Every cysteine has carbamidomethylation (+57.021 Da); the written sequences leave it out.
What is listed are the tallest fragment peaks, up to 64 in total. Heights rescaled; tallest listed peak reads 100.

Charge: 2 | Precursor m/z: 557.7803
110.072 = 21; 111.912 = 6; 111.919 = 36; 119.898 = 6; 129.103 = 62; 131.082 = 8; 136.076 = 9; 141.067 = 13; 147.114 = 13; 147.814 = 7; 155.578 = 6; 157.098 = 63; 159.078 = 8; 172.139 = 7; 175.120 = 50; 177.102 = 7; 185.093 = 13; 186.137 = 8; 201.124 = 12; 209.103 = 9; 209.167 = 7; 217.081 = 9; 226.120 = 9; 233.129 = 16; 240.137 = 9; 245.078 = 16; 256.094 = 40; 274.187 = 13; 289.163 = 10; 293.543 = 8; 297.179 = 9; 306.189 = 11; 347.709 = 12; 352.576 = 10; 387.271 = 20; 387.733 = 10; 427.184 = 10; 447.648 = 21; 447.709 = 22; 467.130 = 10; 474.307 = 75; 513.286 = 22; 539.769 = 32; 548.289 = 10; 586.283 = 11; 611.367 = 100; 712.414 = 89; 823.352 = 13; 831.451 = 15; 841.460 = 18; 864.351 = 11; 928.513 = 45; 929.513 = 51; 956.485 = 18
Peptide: GTDETHSLVR
Confidence: 99%
Modified residues: none; Elemental formula: C45H75N15O18; Precursor mass error: +4.1 ppm; Intensity explained: 48%; Bond coverage: 8 of 9; From protein: Outer dynein arm-docking complex subunit 3 (ODAD3, A5D8V7); Precursor neutral mass: 1113.546 Da
Ions assigned:
110.072 = 21 <Imm-H>; 111.912 = 6 <n/a>; 111.919 = 36 <n/a>; 119.898 = 6 <n/a>; 129.103 = 62 <n/a>; 131.082 = 8 <a2>; 136.076 = 9 <n/a>; 141.067 = 13 <b2-H2O>; 147.114 = 13 <n/a>; 147.814 = 7 <n/a>; 155.578 = 6 <n/a>; 157.098 = 63 <n/a>; 159.078 = 8 <b2>; 172.139 = 7 <n/a>; 175.120 = 50 <y1>; 177.102 = 7 <n/a>; 185.093 = 13 <n/a>; 186.137 = 8 <n/a>; 201.124 = 12 <int. SL>; 209.103 = 9 <n/a>; 209.167 = 7 <n/a>; 217.081 = 9 <n/a>; 226.120 = 9 <n/a>; 233.129 = 16 <n/a>; 240.137 = 9 <n/a>; 245.078 = 16 <int. DE>; 256.094 = 40 <b3-H2O>; 274.187 = 13 <y2>; 289.163 = 10 <n/a>; 293.543 = 8 <n/a>; 297.179 = 9 <y5-H2O++>; 306.189 = 11 <y5++>; 347.709 = 12 <y6-H2O++>; 352.576 = 10 <n/a>; 387.271 = 20 <y3>; 387.733 = 10 <n/a>; 427.184 = 10 <n/a>; 447.648 = 21 <n/a>; 447.709 = 22 <n/a>; 467.130 = 10 <n/a>; 474.307 = 75 <y4>; 513.286 = 22 <n/a>; 539.769 = 32 <n/a>; 548.289 = 10 <n/a>; 586.283 = 11 <n/a>; 611.367 = 100 <y5>; 712.414 = 89 <y6>; 823.352 = 13 <b8-H2O>; 831.451 = 15 <n/a>; 841.460 = 18 <y7>; 864.351 = 11 <n/a>; 928.513 = 45 <n/a>; 929.513 = 51 <n/a>; 956.485 = 18 <y8>

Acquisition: organism=Homo sapiens. Spectra were acquired by HCD fragmentation.